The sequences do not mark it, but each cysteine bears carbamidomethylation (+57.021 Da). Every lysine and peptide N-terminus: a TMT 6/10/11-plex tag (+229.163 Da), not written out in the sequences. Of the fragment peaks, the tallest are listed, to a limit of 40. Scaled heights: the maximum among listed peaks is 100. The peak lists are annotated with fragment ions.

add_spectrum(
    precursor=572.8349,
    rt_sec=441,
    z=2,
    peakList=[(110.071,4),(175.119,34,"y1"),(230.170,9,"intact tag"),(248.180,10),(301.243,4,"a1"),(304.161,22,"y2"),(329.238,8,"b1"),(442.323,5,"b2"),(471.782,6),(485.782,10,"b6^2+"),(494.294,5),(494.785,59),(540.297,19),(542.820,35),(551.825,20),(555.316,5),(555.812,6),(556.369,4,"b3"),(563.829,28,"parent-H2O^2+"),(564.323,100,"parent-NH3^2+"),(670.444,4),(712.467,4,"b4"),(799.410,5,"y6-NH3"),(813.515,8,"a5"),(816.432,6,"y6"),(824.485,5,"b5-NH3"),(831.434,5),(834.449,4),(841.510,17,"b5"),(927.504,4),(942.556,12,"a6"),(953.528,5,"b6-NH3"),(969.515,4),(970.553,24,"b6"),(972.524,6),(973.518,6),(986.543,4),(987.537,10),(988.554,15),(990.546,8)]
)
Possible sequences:
#1 VINREER, probability 0.99
Modified residues: only the fixed ones | Molecular formula: C45[13C]4H86N15[15N]O15 | Explained intensity: 57% | Cleavages seen: 6 of 6 | Protein: Endoplasmic reticulum-Golgi intermediate compartment protein (CTHT_0054620, G0SBS5) | Protein positions: 386-392 | Neutral mass: 1143.655 Da | Order taken from the database: none

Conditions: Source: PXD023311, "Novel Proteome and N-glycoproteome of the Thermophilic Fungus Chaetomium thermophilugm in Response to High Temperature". The sample originates from Thermochaetoides thermophila. Sample conditions: strain: CGMCC 3.17990; material: mycelium; medium: CCM medium; time: 3 days growth; temperature: 30, 50 and 55 °C mixed in one TMT set; fraction: 15. The digestion used trypsin. Acquired on Q Exactive Plus with HCD.